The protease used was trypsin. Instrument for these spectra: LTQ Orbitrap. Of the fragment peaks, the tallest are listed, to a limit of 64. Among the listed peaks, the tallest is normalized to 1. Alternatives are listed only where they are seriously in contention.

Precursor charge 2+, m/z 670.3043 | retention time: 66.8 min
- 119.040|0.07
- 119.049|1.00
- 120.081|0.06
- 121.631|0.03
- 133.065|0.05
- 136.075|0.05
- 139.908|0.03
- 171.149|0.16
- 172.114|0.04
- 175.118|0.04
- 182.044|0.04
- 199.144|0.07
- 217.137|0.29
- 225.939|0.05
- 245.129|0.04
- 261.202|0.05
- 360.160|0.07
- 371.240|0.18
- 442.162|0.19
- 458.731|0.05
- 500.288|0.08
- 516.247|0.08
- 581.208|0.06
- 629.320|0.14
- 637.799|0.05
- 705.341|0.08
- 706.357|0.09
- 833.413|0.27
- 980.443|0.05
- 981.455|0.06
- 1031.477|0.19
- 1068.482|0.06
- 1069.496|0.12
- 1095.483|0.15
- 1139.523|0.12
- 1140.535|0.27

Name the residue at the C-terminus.
It is arginine (R).

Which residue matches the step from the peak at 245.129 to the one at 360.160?
The gap is 115.031, which matches aspartate (D), residue mass 115.027.

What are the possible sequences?
1. MLDM[Oxidation]GFEEPVR, probability 99%

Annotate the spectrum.
120.08 = imm F, 175.12 = y1, 217.14 = a2, 245.13 = b2, 360.16 = b3, 371.24 = y3, 500.29 = y4, 629.32 = y5, 833.41 = y7, 980.44 = y8, 1031.48 = y9-CH4SO, 1095.48 = y9

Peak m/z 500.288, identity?
The peak at m/z 500.288 belongs to y4, i.e. the last 4 residues (EPVR), charge 1+.

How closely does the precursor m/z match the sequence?
Against the calculated m/z of 670.3047, the error is -0.6 ppm.

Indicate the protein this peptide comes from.
DEAD-box ATP-dependent RNA helicase 5 (RH5, Q9C551), residues 277 to 287; it is shared, with other genes numbering 2.

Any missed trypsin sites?
Zero missed sites.